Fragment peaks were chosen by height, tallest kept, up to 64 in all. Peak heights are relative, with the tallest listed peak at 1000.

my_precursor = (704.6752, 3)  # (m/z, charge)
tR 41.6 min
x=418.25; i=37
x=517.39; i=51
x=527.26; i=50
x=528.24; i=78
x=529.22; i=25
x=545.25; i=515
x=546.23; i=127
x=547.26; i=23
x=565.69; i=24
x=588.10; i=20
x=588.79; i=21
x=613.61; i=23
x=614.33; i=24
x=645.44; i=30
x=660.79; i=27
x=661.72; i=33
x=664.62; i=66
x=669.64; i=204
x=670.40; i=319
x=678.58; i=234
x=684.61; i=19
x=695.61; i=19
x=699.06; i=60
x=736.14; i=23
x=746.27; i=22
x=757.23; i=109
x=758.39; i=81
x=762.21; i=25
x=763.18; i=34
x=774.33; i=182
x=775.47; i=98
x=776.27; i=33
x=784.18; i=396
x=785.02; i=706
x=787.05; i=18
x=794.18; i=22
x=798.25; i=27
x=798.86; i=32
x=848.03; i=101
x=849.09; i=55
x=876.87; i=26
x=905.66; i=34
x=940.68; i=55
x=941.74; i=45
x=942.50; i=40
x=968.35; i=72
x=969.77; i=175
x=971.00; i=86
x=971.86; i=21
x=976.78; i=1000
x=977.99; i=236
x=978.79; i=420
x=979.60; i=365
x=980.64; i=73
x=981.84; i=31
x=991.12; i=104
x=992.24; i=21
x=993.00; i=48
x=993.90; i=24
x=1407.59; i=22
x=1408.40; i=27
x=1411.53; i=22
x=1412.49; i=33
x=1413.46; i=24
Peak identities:
545.25 y5
757.23 y7 +PD
669.64 y12^2
798.25 y15^2 +AGE
848.03 y16^2 +V
418.25 b1 +(tmtpro)-L
517.39 b2 +V
645.44 b4 +AG
774.33 b5 +E
678.58 b10^2
784.18 b12^2 +PD
876.87 b14^2 +QG
969.77 b16^2 +GQ
527.26 y5-18
528.24 y5-17
529.22 y5-17 isotope
546.23 y5 isotope
775.47 b5 isotope
Peptide matches: {"(tmtpro)-LVAGEMGQNEPDQGGQR with a sodium ion in place of a proton (+21.982 Da) (unlocalised)": 0.90}
Protein match: 3-hydroxyacyl-CoA dehydrogenase type-2 (Hsd17b10, O08756)
Residues: 131-147

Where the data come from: Origin (species): Mus musculus. Recorded for this sample: material: liver; mixed channels: liver from 8 mouse strains (129S1/SvImJ, A/J, C57BL/6J, CAST/EiJ, NOD/ShiLtJ, NZO/HlLtJ, PWK/PhJ, WSB/EiJ). Proteins were digested with trypsin. Spectra were recorded on Orbitrap Eclipse using CID fragmentation. MS2 resolution: low (0.5 m/z tolerance).